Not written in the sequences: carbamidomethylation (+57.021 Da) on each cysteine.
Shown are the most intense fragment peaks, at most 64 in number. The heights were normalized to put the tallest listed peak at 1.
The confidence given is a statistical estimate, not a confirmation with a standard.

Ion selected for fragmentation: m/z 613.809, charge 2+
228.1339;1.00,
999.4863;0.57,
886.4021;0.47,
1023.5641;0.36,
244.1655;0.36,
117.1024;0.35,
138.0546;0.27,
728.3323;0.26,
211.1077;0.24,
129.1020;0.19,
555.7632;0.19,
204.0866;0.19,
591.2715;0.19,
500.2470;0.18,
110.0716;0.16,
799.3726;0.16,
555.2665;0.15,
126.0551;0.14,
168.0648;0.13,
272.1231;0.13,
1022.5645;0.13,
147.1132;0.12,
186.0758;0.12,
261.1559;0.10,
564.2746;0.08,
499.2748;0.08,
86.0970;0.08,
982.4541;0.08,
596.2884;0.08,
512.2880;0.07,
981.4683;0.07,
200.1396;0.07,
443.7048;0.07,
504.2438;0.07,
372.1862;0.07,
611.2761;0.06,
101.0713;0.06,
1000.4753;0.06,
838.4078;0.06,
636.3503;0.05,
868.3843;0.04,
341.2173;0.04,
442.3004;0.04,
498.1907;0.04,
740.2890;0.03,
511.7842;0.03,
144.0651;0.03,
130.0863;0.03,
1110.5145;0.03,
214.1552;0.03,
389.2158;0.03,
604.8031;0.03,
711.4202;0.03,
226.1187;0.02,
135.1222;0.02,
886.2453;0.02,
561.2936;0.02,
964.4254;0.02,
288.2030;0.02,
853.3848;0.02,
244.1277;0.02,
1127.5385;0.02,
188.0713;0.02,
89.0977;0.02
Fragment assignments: 86.0970 is immonium L/I | 101.0713 is immonium Q | 110.0716 is immonium H | 129.1020 is y1-H2O | 130.0863 is y1-NH3 | 147.1132 is y1 | 200.1396 is a2 | 211.1077 is b2-NH3 | 228.1339 is b2 | 244.1277 is y2-NH3 | 261.1559 is y2 | 341.2173 is b3 | 372.1862 is y3-NH3 | 389.2158 is y3 | 443.7048 is y8 2+ | 500.2470 is y9 2+ | 504.2438 is y4 | 555.2665 is y10-H2O 2+ | 555.7632 is y10-NH3 2+ | 564.2746 is y10 2+ | 591.2715 is y5 | 604.8031 is precursor-H2O 2+ | 636.3503 is b6 | 728.3323 is y6 | 799.3726 is y7 | 838.4078 is b8 | 868.3843 is y8-H2O | 886.4021 is y8 | 981.4683 is y9-H2O | 982.4541 is y9-NH3 | 999.4863 is y9 | 1110.5145 is y10-NH3 | 1127.5385 is y10
Peptide: VQISAHSDQNK
Estimated probability: 99%
Alternative assignments: none found
PTMs: none; Calculated monoisotopic mass: 1225.6051 Da; Source protein: Rho GTPase-activating protein 1 (ARHGAP1, Q07960); Species: Homo sapiens; Observed mass: 1225.603 Da; Residues whose order the peaks leave open: none

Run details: The specimen is from Homo sapiens. Experimental condition: strain: HCA2-hTert; material: primary fibroblasts; genotype: ATG7 knockout; treatment: heavy SILAC labeling (13C6 Arg, 13C6 Lys); time: 2 days of labeling; medium: SILAC MEM with 15% dialyzed FBS; setting: confluent quiescent culture. Fragmentation method: HCD.